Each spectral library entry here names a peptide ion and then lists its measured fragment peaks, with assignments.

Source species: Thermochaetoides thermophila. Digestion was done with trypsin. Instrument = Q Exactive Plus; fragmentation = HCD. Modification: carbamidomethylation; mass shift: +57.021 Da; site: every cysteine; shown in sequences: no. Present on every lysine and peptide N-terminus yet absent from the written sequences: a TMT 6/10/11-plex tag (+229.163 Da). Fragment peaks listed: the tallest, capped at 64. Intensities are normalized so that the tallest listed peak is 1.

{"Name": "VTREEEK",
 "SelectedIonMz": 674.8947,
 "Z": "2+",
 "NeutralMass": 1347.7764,
 "data": {"110.071": 0.057,"155.125": 0.024,"158.136": 0.021,"168.721": 0.024,"168.729": 0.021,"168.846": 0.025,"173.149": 0.025,"173.466": 0.144,"230.169": [0.228, "cleaved tag"],"248.180": 0.068,"301.243": [0.037, "a1+"],"329.237": [0.027, "b1+"],"376.274": [0.145, "y1+"],"378.630": 0.021,"397.569": 0.022,"397.602": 0.021,"416.233": 0.026,"505.317": [0.056, "y2+"],"544.365": 0.033,"586.386": [0.039, "b3+"],"587.318": 0.025,"587.822": 0.025,"588.273": 0.053,"588.822": 0.041,"596.287": 0.046,"596.334": 0.061,"634.357": [0.047, "y3+"],"642.838": 0.038,"644.318": 0.022,"644.373": 0.038,"644.873": 0.095,"652.326": 0.032,"652.883": 0.137,"657.375": 0.030,"660.695": 0.063,"661.032": 0.054,"665.829": 0.031,"665.887": [0.145, "prec-H2O++"],"666.314": 0.030,"666.382": [1.000, "prec-NH3++"],"669.356": 0.050,"669.690": 0.037,"715.430": [0.023, "b4+"],"722.419": 0.023,"763.402": [0.081, "y4+"],"844.470": [0.064, "b5+"],"890.516": 0.022,"912.482": 0.026,"925.972": 0.026,"934.989": 0.031,"948.977": 0.026,"973.519": [0.095, "b6+"],"974.510": 0.055,"991.524": 0.115,"1003.518": [0.026, "y6-NH3+"],"1016.513": 0.025,"1119.616": 0.099,"1158.028": 0.022,"1173.632": 0.068,"1174.627": 0.092,"1176.640": 0.092,"1190.654": 0.176,"1191.655": 0.522,"1194.664": 0.553}}
ID confidence: fairly high, 95%

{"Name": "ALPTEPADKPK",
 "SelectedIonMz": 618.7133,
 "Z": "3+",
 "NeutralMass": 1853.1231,
 "data": {"173.464": 0.200,"173.473": 0.092,"230.170": [0.472, "cleaved tag"],"273.211": [0.080, "a1+"],"281.157": 0.076,"301.206": [0.402, "b1+"],"345.678": 0.283,"367.226": 0.143,"376.274": [0.280, "y1+"],"386.295": [0.153, "a2+"],"388.224": 0.060,"402.220": 0.144,"414.290": [0.679, "b2+"],"415.795": [1.000, "y3++"],"448.237": 0.058,"455.317": [0.079, "y2-H2O+"],"463.306": 0.446,"466.740": 0.200,"467.243": 0.229,"473.329": [0.351, "y2+"],"504.287": 0.061,"517.766": 0.065,"531.263": 0.213,"531.764": 0.346,"557.354": [0.751, "y6++"],"562.374": 0.222,"612.386": [0.054, "b4+"],"612.870": [0.069, "y7-H2O++"],"613.046": 0.075,"621.873": [0.052, "y7++"],"645.818": 0.255,"673.458": 0.082,"675.466": 0.056,"677.402": 0.380,"690.350": 0.105,"691.410": [0.185, "b9++"],"713.436": [0.085, "a5+"],"720.424": 0.116,"720.925": [0.905, "y9++"],"723.417": [0.052, "b5-H2O+"],"741.432": [0.395, "b5+"],"777.467": [0.203, "y10++"],"788.466": 0.080,"790.482": 0.092,"791.490": 0.122,"803.435": 0.062,"812.984": 0.060,"813.488": 0.090,"830.580": [0.137, "y3+"],"839.992": 0.079,"848.502": 0.234,"849.004": 0.632,"850.008": 0.887,"920.531": 0.066,"933.480": 0.064,"956.576": 0.086,"959.579": 0.054,"968.522": 0.063,"1024.550": [0.482, "b8+"],"1062.521": 0.053,"1113.696": [0.124, "y6+"],"1114.706": [0.132, "y6+ 13C"],"1283.718": 0.119,"1285.719": 0.101}}
ID confidence: high, 99%